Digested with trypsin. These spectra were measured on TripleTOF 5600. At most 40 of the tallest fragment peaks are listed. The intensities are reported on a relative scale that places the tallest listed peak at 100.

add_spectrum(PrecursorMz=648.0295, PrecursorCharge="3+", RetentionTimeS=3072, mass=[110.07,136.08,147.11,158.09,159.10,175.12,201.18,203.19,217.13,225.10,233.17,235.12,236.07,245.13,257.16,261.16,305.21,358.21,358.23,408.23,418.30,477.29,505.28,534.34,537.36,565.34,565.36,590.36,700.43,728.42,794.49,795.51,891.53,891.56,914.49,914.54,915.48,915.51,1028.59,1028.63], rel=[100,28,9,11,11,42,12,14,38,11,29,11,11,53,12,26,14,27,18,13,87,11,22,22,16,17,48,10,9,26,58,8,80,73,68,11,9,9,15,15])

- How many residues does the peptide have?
  Length: 13 residues.

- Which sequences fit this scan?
  (+304.21)-LFYADHPFIFLVR
Reliability: 99%
Competing matches: -

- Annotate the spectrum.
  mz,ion
110.07,H immonium
418.30,b(1)
891.56,y(7)
914.49,b(5)
794.49,y(6)
245.13,int PF
565.36,b(2)
175.12,y(1)
217.13,int PF-CO
233.17,int FI-CO
136.08,Y immonium
358.21,int PFI
728.42,b(3)
261.16,int FI
505.28,int PFIF
534.34,y(4)
537.36,a(2)
1028.59,y(8)
257.16,y(2)-NH3
158.09,y(1)-NH3
700.43,a(3)

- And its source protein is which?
  Serpin H1 (SERPINH1, A0ABI7YBK5), residues 439 to 451.